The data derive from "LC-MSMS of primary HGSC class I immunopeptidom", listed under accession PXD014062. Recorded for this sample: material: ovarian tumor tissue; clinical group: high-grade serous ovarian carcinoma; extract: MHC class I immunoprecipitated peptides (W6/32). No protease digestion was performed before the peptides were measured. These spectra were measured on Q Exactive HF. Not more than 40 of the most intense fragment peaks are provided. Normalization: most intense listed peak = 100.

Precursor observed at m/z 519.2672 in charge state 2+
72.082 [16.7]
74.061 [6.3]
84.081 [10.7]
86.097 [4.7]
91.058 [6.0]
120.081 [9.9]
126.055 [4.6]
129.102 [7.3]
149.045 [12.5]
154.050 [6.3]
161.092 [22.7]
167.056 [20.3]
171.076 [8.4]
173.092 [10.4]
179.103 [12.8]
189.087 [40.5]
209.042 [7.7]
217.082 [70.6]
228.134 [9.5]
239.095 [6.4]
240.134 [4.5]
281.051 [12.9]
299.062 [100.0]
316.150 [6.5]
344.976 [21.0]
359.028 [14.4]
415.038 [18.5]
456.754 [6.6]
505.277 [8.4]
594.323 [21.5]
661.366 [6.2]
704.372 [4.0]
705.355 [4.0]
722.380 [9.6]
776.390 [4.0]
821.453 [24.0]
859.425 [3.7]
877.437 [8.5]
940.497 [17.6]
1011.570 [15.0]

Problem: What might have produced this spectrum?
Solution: SEVQKGFTAA
Certainty: 99%

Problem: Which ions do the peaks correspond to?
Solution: y2 161.092, y6 594.323, y7 722.380, y8 821.453, b2 217.082, b3 316.150, b7 776.390, b8 877.437, y7-H2O 704.372, y7-NH3 705.355, b8-H2O 859.425, a2 189.087, int. TA 173.092, int. VQ 228.134, V immonium 72.082, T immonium 74.061, K-NH3 immonium 84.081, F immonium 120.081

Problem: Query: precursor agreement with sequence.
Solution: The calculated m/z equals 519.2667; accordingly, the error equals +0.9 ppm.

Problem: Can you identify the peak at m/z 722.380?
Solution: Ion y7 is the peak at m/z 722.380: the last 7 residues (QKGFTAA), charge 1+.